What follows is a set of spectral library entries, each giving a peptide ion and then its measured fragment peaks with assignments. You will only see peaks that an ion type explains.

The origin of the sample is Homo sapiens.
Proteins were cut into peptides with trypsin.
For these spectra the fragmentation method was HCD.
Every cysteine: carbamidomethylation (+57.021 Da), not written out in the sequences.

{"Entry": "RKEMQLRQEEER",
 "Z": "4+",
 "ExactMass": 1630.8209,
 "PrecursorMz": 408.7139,
 "mz": [112.087, 157.109, 158.093, 175.120, 198.622, 207.628, 268.178, 285.204, 286.150, 304.163, 314.850, 328.169, 386.253, 396.236, 400.551, 404.211, 404.459, 404.708, 414.248, 415.195, 423.710, 433.207, 443.565, 463.258, 471.245, 480.251, 527.275, 535.275, 535.769, 544.283, 562.247, 600.328, 609.803, 664.842, 673.276, 674.324, 690.311, 829.390],
 "relInt": [0.130, 0.048, 0.044, 0.347, 0.126, 0.141, 0.045, 0.162, 0.104, 0.495, 0.043, 0.027, 0.047, 0.117, 0.035, 0.413, 0.984, 0.621, 0.238, 0.171, 0.256, 0.132, 0.091, 0.029, 0.053, 1.000, 0.126, 0.219, 0.591, 0.819, 0.036, 0.043, 0.410, 0.046, 0.043, 0.093, 0.052, 0.036],
 "annotation": ["Imm-R-NH3", "y1-H2O+", "y1-NH3+", "y1+", "b3-H2O++", "b3++", "b2-NH3+", "b2+", "y2-H2O+", "y2+", "b7+++", "b5-H2O++", "a3+", "b3-H2O+", "b9+++", "p-H2O++++", "p-NH3++++", "p-NH3++++ isotope", "b3+", "y3-H2O+", "y6++", "y3+", "b10+++", "b7-NH3++", "y7-H2O++", "y7++", "b4-H2O+", "y8-H2O++", "y8-NH3++", "y8++", "y4+", "b9++", "y9++", "b10++", "y5-NH3+", "y10++", "y5+", "y6-NH3+"]}
Conf.: 99%